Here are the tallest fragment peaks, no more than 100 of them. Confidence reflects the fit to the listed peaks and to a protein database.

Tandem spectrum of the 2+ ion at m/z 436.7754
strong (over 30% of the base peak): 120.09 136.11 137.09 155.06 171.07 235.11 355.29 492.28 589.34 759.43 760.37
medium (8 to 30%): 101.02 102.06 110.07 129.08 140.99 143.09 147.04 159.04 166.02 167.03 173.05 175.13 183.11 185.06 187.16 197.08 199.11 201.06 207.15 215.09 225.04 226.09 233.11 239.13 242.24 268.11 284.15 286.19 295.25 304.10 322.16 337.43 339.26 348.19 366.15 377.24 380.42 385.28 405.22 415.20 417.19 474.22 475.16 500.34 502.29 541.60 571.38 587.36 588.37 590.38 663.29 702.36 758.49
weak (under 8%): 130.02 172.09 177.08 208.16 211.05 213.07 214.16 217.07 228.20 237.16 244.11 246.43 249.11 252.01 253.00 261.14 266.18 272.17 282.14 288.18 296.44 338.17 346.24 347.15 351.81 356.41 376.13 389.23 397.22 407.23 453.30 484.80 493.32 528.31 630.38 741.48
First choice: IGLPHSIK[+8.0142] (firm, 99%)
Modified residues: a heavy SILAC label on K8
Formula: C34[13C]6H69N9[15N]2O10
Precursor error: -1.0 ppm
Explained intensity: 39%
Cleavages seen: 7 of 7
Taxon: Homo sapiens
Order taken from the database: none
Fragment matches: 110.07 immonium H, 137.09 y1-H2O, 143.09 a2, 155.06 y1, 171.07 b2, 266.18 b3-H2O, 268.11 y2, 284.15 b3, 295.25 y5++, 338.17 y3-NH3, 355.29 y3, 356.41 y3 isotope, 380.42 y7++, 492.28 y4, 493.32 y4 isotope, 587.36 b6-H2O, 589.34 y5, 590.38 y5 isotope, 702.36 y6, 741.48 y7-H2O, 759.43 y7, 760.37 y7 isotope

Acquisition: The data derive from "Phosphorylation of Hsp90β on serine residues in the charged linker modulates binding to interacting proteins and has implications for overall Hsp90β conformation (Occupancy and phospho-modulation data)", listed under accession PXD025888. Sample origin: Homo sapiens. Mass spectrometer used: Orbitrap Fusion. Fragment m/z values are accurate only to about 0.5.